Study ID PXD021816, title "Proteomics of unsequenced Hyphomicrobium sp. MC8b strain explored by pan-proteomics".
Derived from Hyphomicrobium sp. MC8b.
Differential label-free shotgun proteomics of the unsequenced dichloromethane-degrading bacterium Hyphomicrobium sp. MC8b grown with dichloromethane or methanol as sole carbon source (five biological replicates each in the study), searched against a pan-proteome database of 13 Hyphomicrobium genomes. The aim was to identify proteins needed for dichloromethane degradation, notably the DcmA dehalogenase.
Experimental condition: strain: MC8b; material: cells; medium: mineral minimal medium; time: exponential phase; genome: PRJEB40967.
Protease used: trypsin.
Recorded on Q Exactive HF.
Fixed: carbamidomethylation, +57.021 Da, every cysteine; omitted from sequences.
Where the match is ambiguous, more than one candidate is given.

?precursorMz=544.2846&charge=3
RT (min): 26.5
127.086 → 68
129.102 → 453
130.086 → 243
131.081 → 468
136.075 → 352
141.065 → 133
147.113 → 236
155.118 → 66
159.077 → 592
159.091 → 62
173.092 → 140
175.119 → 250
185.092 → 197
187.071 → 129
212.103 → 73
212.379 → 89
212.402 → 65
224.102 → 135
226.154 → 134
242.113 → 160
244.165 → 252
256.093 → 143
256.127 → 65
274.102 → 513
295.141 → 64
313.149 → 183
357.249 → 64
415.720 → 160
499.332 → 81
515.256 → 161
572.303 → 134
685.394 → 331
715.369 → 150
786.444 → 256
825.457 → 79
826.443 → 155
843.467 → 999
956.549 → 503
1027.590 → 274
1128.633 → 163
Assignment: TGDAGTTALGTGERVPK, probability 99%
Matched intensity: 72%; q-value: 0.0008; Protein: Corrinoid adenosyltransferase (SAMN04488557_3625, A0A1I7NU80); Residues whose order the peaks leave open: T1-G2, A4-T6, G12-E13, R14-V15
Fragment matches:
y(1)-H2O	129.102
y(1)-NH3	130.086
a(2)	131.081
b(2)-H2O	141.065
y(1)	147.113
b(2)	159.077
int. TA	173.092
int. DA	187.071
y(2)-H2O	226.154
y(2)	244.165
b(3)-H2O	256.093
b(3)	274.102
y(4)	499.332
y(6)	685.394
y(7)	786.444
y(8)-H2O	825.457
y(8)-NH3	826.443
y(8)	843.467
y(9)	956.549
y(10)	1027.590
y(11)	1128.633